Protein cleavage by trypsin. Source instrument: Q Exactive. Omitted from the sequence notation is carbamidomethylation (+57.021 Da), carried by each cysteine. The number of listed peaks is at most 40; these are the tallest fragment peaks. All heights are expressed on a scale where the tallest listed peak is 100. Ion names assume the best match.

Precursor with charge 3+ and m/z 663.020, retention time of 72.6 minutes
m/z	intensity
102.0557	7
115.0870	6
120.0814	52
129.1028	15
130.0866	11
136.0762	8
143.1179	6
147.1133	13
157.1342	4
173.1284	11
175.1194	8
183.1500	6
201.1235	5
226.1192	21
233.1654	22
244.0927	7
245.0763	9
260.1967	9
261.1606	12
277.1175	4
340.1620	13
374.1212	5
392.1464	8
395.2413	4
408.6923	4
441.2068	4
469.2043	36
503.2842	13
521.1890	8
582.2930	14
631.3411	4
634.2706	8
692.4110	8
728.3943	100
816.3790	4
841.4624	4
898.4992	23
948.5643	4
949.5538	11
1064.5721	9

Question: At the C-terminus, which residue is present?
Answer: Lysine, i.e. K.

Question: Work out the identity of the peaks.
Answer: y1 at 147.1133, y2 at 260.1967, y4 at 503.2842, y5 at 631.3411, y6 at 728.3943, y8 at 898.4992, b2 at 261.1606, b5 at 634.2706, y1-H2O at 129.1028, y1-NH3 at 130.0866, b7-H2O at 816.3790, a2 at 233.1654, internal IS-CO at 173.1284, internal IS at 201.1235, internal PQ at 226.1192, internal NE at 244.0927, internal ED at 245.0763, internal FE at 277.1175, internal PQN at 340.1620, internal EDE at 374.1212, internal FED at 392.1464, internal PQNE at 469.2043, internal FEDE at 521.1890, immonium E at 102.0557, immonium F at 120.0814

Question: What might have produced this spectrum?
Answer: IFEDEISAALGLPQNEIK (confident)

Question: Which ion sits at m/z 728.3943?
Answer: m/z 728.3943 corresponds to y6, i.e. the last 6 residues (PQNEIK), charge 1+.

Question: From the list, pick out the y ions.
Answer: y1, y2, y4, y5, y6 and y8.

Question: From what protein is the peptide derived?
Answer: CarD family transcriptional regulator (FUT82_12310, A0A0B7GUN2, Treponema phagedenis), residues 138 to 155.